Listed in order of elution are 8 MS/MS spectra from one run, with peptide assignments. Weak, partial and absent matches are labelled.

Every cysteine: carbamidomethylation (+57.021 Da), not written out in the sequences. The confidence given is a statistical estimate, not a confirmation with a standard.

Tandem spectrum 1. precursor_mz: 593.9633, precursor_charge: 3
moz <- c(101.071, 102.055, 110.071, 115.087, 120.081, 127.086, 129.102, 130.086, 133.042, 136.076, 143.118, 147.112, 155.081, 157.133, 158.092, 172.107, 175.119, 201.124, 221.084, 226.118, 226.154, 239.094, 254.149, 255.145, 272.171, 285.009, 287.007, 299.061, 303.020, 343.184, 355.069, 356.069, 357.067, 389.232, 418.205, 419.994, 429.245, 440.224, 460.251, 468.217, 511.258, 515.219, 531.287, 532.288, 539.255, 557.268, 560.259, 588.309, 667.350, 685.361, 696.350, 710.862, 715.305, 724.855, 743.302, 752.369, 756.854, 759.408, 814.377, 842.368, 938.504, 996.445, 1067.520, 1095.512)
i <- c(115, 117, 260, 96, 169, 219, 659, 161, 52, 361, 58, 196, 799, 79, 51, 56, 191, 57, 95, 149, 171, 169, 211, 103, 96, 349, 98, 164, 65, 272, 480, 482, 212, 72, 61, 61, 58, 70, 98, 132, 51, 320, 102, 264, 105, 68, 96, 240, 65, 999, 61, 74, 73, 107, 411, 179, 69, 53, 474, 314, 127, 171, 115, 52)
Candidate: NREN[+0.9840]GGGGVPGVPGAGGGAAK 0.60; alternatively N[+0.9840]RENGGGGVPGVPGAGGGAAK 0.25
The doubt is over which residue is modified.
Source protein: B-cell lymphoma/leukemia 11B (BCL11B, Q9C0K0) | Protein's organism: Homo sapiens | Neutral mass: 1778.868 Da
Labelled peaks for the first candidate:
102.055: E immonium
129.102: y1-H2O
130.086: y1-NH3
147.112: y1
201.124: y2-NH3
226.118: int(PGA)
254.149: int(GVP)
343.184: y9^2
460.251: y6
515.219: b4
531.287: y7
539.255: b12-H2O^2
588.309: y8
685.361: y9
715.305: a8
743.302: b8
814.377: a9
842.368: b9
938.504: y12
996.445: b11
1067.520: a12
1095.512: b12

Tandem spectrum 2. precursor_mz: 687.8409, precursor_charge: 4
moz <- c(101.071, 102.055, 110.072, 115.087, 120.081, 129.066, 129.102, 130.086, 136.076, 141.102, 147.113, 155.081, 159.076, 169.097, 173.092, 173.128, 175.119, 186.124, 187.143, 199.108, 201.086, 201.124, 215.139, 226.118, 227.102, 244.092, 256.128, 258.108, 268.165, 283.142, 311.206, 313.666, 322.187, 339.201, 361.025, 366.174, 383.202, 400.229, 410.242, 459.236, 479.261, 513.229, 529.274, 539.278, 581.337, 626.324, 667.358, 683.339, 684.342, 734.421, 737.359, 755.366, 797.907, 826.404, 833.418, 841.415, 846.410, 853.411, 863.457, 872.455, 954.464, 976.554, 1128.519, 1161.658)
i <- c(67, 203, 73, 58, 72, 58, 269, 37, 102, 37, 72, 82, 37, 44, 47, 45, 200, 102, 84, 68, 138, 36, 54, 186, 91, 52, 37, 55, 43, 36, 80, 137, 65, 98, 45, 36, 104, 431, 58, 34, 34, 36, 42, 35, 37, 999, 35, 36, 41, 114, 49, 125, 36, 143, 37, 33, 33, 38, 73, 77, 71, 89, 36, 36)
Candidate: LGPASAADTGSEAKPGALAEGAAEPEPQR 0.99
Formula: C115H186N34O44 | Calculated monoisotopic mass: 2747.3362 Da | Source protein: Telomeric repeat-binding factor 2-interacting protein 1 (TERF2IP, Q9NYB0) | Protein's organism: Homo sapiens | Neutral mass: 2747.334 Da
Labelled peaks:
101.071: Q immonium
102.055: E immonium
129.066: int(GA)
141.102: int(PA-CO)
155.081: int(GP)
159.076: int(AS)
169.097: int(PA)
173.092: int(EA-CO)
175.119: y1
199.108: int(EP-CO)
201.086: int(EA)
226.118: int(PQ)
227.102: int(EP)
256.128: int(PAS)
258.108: int(AAD)
268.165: b3
311.206: a4
313.666: y5^2
339.201: b4
383.202: y3-NH3
400.229: y3
410.242: int(PGALA)
479.261: b6-H2O
513.229: int(PASAAD)
529.274: y4
539.278: int(PGALAE)
626.324: y5
683.339: b8
737.359: y6-H2O
755.366: y6
797.907: b18^2
826.404: y7
833.418: b19^2
841.415: b10
954.464: y9
1128.519: b13

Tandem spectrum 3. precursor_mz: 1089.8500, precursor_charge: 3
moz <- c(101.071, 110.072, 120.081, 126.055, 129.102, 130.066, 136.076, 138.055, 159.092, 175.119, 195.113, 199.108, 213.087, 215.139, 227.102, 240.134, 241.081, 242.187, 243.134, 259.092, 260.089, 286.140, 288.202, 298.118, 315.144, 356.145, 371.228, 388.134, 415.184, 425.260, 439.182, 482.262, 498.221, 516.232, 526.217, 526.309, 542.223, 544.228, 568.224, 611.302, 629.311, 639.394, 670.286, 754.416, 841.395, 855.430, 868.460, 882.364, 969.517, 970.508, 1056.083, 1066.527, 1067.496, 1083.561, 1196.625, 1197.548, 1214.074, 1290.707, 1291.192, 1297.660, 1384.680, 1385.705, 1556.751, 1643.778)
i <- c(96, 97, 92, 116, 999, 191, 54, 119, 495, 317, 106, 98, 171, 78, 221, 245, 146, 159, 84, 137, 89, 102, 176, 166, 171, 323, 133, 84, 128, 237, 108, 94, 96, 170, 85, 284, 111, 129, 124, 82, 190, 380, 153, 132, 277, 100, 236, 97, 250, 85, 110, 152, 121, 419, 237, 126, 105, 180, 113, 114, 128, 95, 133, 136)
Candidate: IKEEEPDPEEWQ[+0.9840]LSGDSTLNTNDLTHLR 0.95
Formula: C139H215N37O54 | Calculated monoisotopic mass: 3266.5215 Da | Source protein: Transcription factor Sp3 (SP3, Q02447) | Protein's organism: Homo sapiens | Neutral mass: 3266.528 Da
Labelled peaks:
110.072: H immonium
159.092: W immonium
175.119: y1
199.108: int(EP-CO)
213.087: int(PD)
215.139: int(TL)
227.102: int(EP)
241.081: int(EE-H2O)
242.187: b2
243.134: int(Q[+0.9840]L)
259.092: int(EE)
260.089: int(SGD)
288.202: y2
356.145: int(EEP)
371.228: b3
388.134: int(EEE)
425.260: y3
439.182: int(EPDP)
482.262: b4-H2O
516.232: int(KEEE)
526.309: y4
542.223: int(PEEW)
568.224: int(PDPEE)
611.302: b5-H2O
629.311: b5
639.394: y5
754.416: y6
841.395: b7
868.460: y7
969.517: y8
1066.527: y9-NH3
1067.496: b9
1083.561: y9
1196.625: y10
1214.074: y21^2
1556.751: y14
1643.778: y15

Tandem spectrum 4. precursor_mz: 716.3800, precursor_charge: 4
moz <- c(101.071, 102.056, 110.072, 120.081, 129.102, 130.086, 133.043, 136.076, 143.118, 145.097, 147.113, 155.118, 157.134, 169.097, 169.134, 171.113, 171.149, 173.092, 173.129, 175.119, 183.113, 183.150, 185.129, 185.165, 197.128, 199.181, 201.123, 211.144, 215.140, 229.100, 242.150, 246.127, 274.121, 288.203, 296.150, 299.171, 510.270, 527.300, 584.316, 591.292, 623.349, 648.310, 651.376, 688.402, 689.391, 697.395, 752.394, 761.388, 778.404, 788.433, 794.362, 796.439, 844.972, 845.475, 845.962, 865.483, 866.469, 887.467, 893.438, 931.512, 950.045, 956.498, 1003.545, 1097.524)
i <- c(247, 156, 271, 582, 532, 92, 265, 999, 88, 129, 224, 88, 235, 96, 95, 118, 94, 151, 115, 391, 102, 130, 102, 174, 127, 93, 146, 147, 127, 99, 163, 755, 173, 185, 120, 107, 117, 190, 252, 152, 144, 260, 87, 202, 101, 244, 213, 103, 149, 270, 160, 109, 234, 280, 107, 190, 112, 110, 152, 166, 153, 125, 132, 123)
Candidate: CLTALQGLYYNKELNSKLELFTSR picked at isotope +1 0.90
Formula: C128H205N33O39S | Calculated monoisotopic mass: 2860.4793 Da | Source protein: Cohesin subunit SA-2 (STAG2, Q8N3U4) | Protein's organism: Homo sapiens | Neutral mass: 2861.491 Da (M+1 peak)
Labelled peaks:
101.071: Q immonium
102.056: E immonium
120.081: F immonium
133.043: a1
136.076: Y immonium
175.119: y1
246.127: a2
274.121: b2
299.171: int(LQG)
510.270: y4
623.349: y5
752.394: y6
865.483: y7

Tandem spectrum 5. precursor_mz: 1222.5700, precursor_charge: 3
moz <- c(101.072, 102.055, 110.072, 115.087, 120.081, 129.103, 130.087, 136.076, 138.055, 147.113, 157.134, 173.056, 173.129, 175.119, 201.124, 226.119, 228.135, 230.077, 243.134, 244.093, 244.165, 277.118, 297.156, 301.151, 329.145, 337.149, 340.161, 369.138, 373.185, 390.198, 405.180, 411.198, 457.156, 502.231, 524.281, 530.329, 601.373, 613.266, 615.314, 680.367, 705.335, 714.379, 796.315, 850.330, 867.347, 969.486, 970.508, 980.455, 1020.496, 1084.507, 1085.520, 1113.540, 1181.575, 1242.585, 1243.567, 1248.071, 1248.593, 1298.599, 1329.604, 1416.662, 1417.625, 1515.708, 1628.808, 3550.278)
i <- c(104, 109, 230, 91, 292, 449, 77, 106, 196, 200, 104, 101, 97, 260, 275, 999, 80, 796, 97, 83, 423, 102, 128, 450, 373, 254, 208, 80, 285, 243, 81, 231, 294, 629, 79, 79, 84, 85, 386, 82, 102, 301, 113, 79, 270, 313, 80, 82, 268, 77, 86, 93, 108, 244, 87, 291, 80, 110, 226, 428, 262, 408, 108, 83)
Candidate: DGGVQPQFEIVPEDDPQN[+0.9840]AIVSSSADACHAELLR 0.35; alternatively DGGVQPQFEIVPEDDPQ[+0.9840]NAIVSSSADACHAELLR 0.20; alternatively DGGVQ[+0.9840]PQFEIVPEDDPQNAIVSSSADACHAELLR 0.15; alternatively DGGVQPQ[+0.9840]FEIVPEDDPQNAIVSSSADACHAELLR 0.15
The doubt is over which residue is modified.
Source protein: Transforming growth factor beta regulator 1 (TBRG1, Q3YBR2) | Protein's organism: Homo sapiens | Neutral mass: 3664.688 Da
Labelled peaks for the first candidate:
101.072: Q immonium
102.055: E immonium
110.072: H immonium
120.081: F immonium
173.056: b2
175.119: y1
230.077: b3
301.151: a4
329.145: b4
373.185: int(PQF)
405.180: int(QFE)
457.156: int(PEDD)
502.231: int(PQFE)
530.329: y4
601.373: y5
615.314: int(PQFEI)
714.379: int(PQFEIV)
969.486: y8
1020.496: y19^2
1084.507: y9
1242.585: y11
1329.604: y12
1416.662: y13
1515.708: y14
1628.808: y15

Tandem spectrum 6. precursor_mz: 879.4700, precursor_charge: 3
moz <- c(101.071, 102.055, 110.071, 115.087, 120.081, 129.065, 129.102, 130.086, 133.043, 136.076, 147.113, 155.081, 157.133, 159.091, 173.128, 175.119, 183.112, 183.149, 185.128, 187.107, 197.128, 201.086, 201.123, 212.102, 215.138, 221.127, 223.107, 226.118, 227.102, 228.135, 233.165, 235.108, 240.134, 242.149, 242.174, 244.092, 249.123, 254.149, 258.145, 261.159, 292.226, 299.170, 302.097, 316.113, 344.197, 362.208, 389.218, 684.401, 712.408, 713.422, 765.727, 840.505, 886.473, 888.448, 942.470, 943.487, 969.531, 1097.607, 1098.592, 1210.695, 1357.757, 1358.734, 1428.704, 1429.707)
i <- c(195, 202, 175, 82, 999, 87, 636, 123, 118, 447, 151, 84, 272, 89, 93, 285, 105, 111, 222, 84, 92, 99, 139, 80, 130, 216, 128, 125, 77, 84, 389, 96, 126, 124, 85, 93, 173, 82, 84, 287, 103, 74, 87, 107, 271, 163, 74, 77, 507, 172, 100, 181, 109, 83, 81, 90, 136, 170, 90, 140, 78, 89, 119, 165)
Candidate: FLTFLQDGEVQFLQEKPAQQLR picked at isotope +1 0.90
Formula: C121H187N31O35 | Calculated monoisotopic mass: 2634.3806 Da | Source protein: Transformation/transcription domain-associated protein (TRRAP, Q9Y4A5) | Protein's organism: Homo sapiens | Neutral mass: 2635.388 Da (M+1 peak)
Labelled peaks:
101.071: Q immonium
102.055: E immonium
120.081: F immonium
175.119: y1
233.165: a2
261.159: b2
302.097: int(DGE)
344.197: b3-H2O
362.208: b3
389.218: int(FLQ)
712.408: y6
840.505: y7
943.487: y16^2
1097.607: y9
1210.695: y10
1357.757: y11

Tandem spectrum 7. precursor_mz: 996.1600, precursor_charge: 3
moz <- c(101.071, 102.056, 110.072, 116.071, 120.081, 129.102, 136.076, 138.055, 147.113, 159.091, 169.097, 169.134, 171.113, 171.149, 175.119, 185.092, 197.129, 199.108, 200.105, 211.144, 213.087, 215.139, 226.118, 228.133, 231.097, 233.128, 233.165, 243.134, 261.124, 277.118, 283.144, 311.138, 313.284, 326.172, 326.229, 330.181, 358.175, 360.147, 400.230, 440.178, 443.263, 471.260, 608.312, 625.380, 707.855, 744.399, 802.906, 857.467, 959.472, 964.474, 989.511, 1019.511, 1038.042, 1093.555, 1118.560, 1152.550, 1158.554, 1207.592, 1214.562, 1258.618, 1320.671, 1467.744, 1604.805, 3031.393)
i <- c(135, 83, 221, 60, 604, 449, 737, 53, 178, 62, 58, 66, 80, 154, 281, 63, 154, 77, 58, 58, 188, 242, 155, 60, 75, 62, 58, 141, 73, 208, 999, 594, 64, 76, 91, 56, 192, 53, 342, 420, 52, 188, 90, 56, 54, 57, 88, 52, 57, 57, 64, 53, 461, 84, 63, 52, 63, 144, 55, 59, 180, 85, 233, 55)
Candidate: YFEITEEPPYIHFLNTFTSKEPQR 0.99
Formula: C140H200N32O41 | Calculated monoisotopic mass: 2985.4549 Da | Source protein: Coronin-1B (CORO1B, Q9BR76) | Protein's organism: Homo sapiens | Neutral mass: 2985.458 Da
Labelled peaks:
101.071: Q immonium
102.056: E immonium
110.072: H immonium
120.081: F immonium
136.076: Y immonium
175.119: y1
197.129: int(IT-H2O)
213.087: int(TE-H2O)
215.139: int(IT)
226.118: int(PQ)
228.133: int(LN)
231.097: int(TE)
243.134: int(EI)
277.118: int(FE)
283.144: a2
311.138: b2
358.175: int(PPY)
400.230: y3
440.178: b3
471.260: int(PPYI)
608.312: int(PPYIH)
744.399: y6
802.906: y13^2
989.511: y16^2
1038.042: y17^2
1093.555: y9
1158.554: y19-NH3^2
1207.592: y10
1320.671: y11
1467.744: y12
1604.805: y13

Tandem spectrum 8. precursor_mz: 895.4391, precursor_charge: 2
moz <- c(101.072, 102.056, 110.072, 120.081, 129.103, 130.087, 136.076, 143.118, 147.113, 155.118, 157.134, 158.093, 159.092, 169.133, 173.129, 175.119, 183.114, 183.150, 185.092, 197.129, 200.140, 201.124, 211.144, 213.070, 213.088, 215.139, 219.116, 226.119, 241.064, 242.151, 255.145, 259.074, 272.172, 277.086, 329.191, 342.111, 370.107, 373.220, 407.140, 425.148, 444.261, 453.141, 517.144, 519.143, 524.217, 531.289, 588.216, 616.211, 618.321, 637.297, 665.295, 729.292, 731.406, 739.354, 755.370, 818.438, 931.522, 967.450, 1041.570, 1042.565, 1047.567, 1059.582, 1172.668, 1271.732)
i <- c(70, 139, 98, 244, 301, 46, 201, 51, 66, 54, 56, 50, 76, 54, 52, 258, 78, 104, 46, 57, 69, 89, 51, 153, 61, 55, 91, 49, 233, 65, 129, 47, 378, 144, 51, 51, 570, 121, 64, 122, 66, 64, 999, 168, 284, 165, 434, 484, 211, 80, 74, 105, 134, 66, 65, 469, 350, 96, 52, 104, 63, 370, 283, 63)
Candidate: CPEMVLQLSLSSATPR picked at isotope +1 0.90
Formula: C75H129N21O25S2 | Calculated monoisotopic mass: 1787.8910 Da | Source protein: Schlafen family member 5 (SLFN5, Q08AF3) | Protein's organism: Homo sapiens | Neutral mass: 1788.864 Da (M+1 peak)
Labelled peaks:
101.072: Q immonium
102.056: E immonium
158.093: y1-NH3
175.119: y1
255.145: y2-NH3
272.172: y2
373.220: y3
444.261: y4
531.289: y5
618.321: y6
731.406: y7
818.438: y8
931.522: y9
1041.570: y10-H2O
1042.565: y10-H2O 13C
1059.582: y10
1172.668: y11
1271.732: y12

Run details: Species: Homo sapiens. Sample conditions: material: peripheral blood mononuclear cells; treatment: inflammatory stimulation plus dexamethasone; extract: nuclear proteins; method: Q Exactive LC-MS/MS. The protein sample was treated with trypsin for digestion. Spectra were acquired by HCD fragmentation.